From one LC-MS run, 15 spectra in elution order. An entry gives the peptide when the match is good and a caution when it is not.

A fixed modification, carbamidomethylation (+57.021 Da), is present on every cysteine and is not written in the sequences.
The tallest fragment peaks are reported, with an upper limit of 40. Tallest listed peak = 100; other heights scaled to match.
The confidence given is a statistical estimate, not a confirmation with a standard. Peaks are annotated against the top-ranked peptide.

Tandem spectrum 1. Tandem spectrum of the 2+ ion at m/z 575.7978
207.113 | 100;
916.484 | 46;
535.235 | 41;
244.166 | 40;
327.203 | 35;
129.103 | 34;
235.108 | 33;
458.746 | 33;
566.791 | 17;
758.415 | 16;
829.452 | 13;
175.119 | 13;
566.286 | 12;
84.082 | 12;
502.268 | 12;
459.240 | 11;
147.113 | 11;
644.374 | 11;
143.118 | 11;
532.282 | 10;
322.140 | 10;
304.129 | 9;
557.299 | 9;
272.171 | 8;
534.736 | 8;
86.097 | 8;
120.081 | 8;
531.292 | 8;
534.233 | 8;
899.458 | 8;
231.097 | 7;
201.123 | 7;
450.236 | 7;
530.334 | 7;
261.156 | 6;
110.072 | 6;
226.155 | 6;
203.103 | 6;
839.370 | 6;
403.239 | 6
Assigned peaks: nothing assigned
Ranking: no confident match

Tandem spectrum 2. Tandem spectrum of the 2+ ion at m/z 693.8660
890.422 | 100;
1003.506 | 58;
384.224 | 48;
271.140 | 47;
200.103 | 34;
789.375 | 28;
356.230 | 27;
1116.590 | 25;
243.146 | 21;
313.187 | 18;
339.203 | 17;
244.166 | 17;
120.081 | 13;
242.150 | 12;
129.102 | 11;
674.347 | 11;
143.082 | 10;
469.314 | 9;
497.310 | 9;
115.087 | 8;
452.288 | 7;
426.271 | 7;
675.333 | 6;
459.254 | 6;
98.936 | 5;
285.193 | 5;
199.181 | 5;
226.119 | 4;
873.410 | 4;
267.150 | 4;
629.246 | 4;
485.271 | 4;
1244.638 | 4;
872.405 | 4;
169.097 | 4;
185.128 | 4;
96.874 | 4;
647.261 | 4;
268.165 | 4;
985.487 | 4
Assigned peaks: nothing assigned
Ranking: no peptide assigned

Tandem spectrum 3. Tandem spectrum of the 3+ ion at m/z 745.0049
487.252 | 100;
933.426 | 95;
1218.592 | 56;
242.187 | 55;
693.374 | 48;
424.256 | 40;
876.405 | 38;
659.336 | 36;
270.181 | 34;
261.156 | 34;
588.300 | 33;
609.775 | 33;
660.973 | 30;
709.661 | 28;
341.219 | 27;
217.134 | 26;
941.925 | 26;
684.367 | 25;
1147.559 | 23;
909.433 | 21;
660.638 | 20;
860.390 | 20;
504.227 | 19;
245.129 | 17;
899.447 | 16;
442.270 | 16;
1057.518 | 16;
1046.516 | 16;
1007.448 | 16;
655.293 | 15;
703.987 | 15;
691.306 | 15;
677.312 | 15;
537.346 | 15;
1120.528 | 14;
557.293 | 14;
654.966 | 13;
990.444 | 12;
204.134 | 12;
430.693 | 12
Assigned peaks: nothing assigned
Ranking: no confident match

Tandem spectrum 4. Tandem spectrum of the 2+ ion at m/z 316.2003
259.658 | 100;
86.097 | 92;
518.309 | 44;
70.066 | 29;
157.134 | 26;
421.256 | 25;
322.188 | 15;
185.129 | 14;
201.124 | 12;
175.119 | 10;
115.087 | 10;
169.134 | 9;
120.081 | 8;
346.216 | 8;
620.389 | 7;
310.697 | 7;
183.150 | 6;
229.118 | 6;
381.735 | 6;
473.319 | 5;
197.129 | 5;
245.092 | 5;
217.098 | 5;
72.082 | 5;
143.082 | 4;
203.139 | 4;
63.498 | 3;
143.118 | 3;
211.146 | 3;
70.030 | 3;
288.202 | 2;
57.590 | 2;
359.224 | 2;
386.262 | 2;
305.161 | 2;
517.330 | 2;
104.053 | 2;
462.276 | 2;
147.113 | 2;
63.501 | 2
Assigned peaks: nothing assigned
Ranking: not identified

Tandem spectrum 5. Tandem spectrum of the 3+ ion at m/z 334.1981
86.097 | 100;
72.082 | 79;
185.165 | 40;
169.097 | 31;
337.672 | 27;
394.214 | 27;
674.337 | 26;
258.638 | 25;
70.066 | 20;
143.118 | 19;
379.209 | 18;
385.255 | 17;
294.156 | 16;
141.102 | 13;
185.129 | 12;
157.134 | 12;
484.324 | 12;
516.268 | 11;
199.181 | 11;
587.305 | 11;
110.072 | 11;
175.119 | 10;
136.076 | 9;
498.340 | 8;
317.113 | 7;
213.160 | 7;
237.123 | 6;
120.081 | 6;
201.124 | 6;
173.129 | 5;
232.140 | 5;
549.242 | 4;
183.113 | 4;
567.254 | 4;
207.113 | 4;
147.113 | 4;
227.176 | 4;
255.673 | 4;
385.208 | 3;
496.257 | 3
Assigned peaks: nothing assigned
Ranking: unidentified

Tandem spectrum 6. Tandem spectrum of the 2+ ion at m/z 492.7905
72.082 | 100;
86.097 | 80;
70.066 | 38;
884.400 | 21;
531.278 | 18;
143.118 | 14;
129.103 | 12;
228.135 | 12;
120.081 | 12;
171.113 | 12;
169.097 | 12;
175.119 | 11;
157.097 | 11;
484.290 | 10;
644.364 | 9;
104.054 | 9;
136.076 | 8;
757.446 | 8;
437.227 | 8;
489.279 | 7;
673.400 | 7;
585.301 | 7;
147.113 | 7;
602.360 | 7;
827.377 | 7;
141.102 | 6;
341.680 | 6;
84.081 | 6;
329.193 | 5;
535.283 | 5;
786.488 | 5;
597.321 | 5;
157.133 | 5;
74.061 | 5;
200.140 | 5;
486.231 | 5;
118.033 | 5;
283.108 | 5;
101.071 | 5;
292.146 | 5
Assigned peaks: 147.113 (y1), 644.364 (y6), 757.446 (y7), 228.135 (b2), 129.103 (y1-H2O), 200.140 (a2), 70.066 (imm P), 72.082 (imm V), 74.061 (imm T), 84.081 (imm K-NH3), 86.097 (imm L/I), 101.071 (imm Q)
Ranking:
- VQLADPITK [outside chance]

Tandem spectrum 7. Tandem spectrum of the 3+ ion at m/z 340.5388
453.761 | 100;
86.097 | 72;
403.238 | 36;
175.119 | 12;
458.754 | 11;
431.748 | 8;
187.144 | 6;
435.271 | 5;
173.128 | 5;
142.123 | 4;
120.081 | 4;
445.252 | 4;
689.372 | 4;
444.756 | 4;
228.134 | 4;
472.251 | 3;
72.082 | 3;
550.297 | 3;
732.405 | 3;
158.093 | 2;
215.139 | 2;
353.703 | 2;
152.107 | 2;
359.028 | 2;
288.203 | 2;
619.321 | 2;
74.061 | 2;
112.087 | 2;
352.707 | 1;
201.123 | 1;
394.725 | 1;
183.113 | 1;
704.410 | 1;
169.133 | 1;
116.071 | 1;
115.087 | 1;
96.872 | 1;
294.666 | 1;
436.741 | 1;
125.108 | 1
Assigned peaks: 175.119 (y1), 288.203 (y2), 435.271 (y3), 550.297 (y4), 353.703 (y5^2), 403.238 (y6^2), 453.761 (y7^2), 215.139 (b2), 732.405 (b6), 158.093 (y1-NH3), 689.372 (y5-NH3), 394.725 (y6-NH3^2), 444.756 (y7-H2O^2), 445.252 (y7-NH3^2), 187.144 (a2), 704.410 (a6), 173.128 (TV-CO internal), 183.113 (TV-H2O internal), 201.123 (TV internal), 472.251 (TVRD internal), 72.082 (imm V), 74.061 (imm T), 86.097 (imm L/I), 112.087 (imm R-NH3), 120.081 (imm F)
Ranking:
- LTVRDFIR [uncertain]
- ITVRDFIR [uncertain]

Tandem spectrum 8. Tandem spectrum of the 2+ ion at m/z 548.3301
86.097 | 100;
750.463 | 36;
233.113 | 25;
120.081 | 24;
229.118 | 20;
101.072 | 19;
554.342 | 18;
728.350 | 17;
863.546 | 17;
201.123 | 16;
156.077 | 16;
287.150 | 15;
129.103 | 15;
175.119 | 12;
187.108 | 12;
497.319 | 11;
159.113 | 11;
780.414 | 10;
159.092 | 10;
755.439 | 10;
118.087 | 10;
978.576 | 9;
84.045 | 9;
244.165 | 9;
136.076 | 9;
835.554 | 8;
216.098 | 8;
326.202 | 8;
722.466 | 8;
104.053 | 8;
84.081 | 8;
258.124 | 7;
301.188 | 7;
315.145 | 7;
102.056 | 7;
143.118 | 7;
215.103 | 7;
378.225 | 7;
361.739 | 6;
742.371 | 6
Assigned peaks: nothing assigned
Ranking: not identified

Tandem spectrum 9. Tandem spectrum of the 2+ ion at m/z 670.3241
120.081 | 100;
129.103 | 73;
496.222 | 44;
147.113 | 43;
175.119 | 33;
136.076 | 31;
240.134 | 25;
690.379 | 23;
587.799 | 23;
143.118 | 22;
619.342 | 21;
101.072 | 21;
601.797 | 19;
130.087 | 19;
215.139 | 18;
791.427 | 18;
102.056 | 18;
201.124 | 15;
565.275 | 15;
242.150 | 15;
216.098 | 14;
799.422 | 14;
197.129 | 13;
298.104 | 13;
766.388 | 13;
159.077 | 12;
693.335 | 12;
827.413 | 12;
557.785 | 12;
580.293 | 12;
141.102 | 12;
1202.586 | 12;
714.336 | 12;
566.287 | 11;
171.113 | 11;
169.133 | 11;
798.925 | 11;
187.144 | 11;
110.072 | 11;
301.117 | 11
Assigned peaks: nothing assigned
Ranking: unassigned

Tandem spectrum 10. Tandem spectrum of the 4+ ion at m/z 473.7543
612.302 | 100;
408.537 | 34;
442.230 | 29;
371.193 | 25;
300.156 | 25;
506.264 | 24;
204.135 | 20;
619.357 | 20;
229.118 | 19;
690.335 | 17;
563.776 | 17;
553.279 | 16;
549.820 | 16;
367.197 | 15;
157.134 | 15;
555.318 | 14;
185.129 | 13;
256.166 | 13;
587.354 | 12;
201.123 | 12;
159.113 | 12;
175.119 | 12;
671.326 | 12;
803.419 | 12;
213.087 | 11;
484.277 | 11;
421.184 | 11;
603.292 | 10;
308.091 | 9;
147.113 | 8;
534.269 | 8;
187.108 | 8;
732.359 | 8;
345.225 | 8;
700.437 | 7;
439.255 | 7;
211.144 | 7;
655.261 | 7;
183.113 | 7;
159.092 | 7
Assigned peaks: nothing assigned
Ranking: unassigned

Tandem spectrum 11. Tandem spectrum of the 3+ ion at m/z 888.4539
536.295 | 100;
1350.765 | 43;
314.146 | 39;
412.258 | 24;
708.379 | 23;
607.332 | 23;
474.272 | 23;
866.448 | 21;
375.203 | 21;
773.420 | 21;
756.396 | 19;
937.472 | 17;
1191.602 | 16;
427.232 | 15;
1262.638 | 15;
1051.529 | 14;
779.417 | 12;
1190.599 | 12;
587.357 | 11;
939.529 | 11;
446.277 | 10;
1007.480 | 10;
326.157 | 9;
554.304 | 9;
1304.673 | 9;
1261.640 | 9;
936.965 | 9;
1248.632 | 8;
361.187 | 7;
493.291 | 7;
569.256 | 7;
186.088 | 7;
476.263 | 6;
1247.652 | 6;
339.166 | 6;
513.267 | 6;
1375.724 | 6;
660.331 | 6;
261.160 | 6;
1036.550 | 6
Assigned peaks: nothing assigned
Ranking: unidentified

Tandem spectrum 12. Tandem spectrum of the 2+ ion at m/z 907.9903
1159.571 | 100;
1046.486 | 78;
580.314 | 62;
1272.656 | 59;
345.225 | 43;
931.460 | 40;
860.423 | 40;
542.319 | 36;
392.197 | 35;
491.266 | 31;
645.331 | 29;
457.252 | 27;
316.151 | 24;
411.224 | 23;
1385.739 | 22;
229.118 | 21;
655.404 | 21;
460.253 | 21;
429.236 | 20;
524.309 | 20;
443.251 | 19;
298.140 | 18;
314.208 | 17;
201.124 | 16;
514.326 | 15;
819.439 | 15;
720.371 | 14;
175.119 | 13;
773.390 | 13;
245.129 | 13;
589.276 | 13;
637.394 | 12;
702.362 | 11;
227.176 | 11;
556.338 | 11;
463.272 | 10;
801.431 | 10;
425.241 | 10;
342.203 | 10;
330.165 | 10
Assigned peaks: nothing assigned
Ranking: no reliable match

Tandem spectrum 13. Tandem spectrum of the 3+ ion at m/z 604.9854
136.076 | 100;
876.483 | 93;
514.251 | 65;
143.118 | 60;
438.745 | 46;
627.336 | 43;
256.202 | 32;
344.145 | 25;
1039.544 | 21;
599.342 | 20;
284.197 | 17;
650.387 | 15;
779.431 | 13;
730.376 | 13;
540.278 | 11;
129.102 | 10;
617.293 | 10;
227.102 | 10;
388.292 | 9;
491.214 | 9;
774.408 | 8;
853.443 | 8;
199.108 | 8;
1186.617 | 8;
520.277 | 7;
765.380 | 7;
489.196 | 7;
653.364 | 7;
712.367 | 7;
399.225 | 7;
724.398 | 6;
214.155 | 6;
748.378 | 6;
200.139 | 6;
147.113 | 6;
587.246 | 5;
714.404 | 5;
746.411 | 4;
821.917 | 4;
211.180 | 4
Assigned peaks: nothing assigned
Ranking: none found

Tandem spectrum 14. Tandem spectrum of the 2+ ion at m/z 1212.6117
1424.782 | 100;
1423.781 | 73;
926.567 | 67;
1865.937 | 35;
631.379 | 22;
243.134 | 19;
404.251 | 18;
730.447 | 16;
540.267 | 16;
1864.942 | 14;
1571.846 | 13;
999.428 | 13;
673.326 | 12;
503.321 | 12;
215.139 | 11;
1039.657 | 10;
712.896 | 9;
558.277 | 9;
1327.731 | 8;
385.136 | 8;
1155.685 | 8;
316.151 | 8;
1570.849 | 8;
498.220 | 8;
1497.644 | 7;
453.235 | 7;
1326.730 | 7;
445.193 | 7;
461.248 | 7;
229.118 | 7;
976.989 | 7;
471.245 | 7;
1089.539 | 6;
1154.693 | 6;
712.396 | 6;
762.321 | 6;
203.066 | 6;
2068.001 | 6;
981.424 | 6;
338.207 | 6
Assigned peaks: nothing assigned
Ranking: unidentified

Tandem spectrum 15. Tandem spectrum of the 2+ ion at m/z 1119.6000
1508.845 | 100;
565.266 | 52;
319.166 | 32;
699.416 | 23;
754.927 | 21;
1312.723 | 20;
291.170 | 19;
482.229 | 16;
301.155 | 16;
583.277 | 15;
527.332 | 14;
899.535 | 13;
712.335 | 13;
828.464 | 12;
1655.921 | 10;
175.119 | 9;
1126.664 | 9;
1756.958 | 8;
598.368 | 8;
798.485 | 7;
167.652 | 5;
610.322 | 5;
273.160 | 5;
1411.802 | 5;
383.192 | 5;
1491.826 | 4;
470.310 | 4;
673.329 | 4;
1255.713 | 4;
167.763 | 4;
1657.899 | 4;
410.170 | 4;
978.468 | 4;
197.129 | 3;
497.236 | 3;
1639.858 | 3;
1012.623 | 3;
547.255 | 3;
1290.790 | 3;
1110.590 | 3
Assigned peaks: nothing assigned
Ranking: unidentified

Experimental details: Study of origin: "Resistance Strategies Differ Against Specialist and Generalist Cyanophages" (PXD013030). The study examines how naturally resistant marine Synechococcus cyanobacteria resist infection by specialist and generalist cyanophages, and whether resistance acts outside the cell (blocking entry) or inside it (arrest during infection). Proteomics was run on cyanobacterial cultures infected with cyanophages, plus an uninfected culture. The sample: organism: Synechococcus; treatment: cyanophage infection. For digestion, trypsin was used. Fragmentation was carried out by HCD, with Q Exactive as the instrument.